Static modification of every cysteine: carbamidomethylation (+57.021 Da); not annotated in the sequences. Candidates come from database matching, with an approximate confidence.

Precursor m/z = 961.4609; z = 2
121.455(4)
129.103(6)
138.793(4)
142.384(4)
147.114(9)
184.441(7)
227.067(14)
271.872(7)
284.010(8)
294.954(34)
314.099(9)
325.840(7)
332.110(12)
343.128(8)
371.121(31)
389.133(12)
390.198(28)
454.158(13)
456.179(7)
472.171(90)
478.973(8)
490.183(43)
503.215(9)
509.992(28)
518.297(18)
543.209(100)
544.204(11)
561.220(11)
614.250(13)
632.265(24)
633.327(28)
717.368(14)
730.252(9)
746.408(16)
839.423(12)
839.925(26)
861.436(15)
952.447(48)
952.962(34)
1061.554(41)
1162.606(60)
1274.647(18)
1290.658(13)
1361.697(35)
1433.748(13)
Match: (+42.01)-SDSGTAAQTSLDIDKNEK
Match confidence: firm
Alternatives: none
Elemental formula: C77H128N22O35 | Source protein: BRCA1-A complex subunit RAP80 (UIMC1, Q96RL1) | Precursor neutral mass: 1920.907 Da | Order not fixed by the main ion series: S1-D2, S10-L11, N16-E17
Identified fragments: 129.10 [y1-H2O] | 147.11 [y1] | 227.07 [b2-H2O] | 314.10 [b3-H2O] | 332.11 [b3] | 371.12 [b4-H2O] | 389.13 [b4] | 390.20 [y3] | 472.17 [b5-H2O] | 490.18 [b5] | 518.30 [y4] | 543.21 [b6-H2O] | 561.22 [b6] | 614.25 [b7-H2O] | 633.33 [y5] | 746.41 [y6] | 839.42 [y16 2+] | 861.44 [y7] | 952.45 [precursor-H2O 2+] | 1061.55 [y9] | 1162.61 [y10] | 1290.66 [y11] | 1361.70 [y12]

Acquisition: The material is from Homo sapiens. Proteolytic enzyme: trypsin. These are HCD spectra.